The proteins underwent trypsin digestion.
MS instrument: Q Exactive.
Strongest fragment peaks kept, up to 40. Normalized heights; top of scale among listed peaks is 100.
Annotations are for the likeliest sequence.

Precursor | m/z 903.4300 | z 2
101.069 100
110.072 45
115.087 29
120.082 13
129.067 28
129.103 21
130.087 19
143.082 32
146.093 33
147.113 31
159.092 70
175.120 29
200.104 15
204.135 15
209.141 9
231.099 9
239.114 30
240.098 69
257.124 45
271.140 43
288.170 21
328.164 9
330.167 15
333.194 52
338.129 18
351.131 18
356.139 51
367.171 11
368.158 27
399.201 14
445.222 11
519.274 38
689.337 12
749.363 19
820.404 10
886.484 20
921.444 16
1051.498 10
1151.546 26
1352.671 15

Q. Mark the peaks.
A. 147.113 = y1 +K; 333.194 = y2 +W; 519.274 = y3 +W; 749.363 = y5 +TE; 820.404 = y6 +A; 921.444 = y7 +T; 1151.546 = y9 +TE; 143.082 = b2 +AA; 271.140 = b3 +Q; 399.201 = b4 +Q; 129.103 = y1-H2O; 130.087 = y1-NH3; 115.087 = a2; 328.164 = int AQQ; 159.092 = imm W

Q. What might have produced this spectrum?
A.
1. AAQQQQTETATEWWK (0.99)

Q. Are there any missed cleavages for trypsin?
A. Zero missed sites.

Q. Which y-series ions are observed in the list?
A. y1, y2, y3, y5, y6, y7 and y9.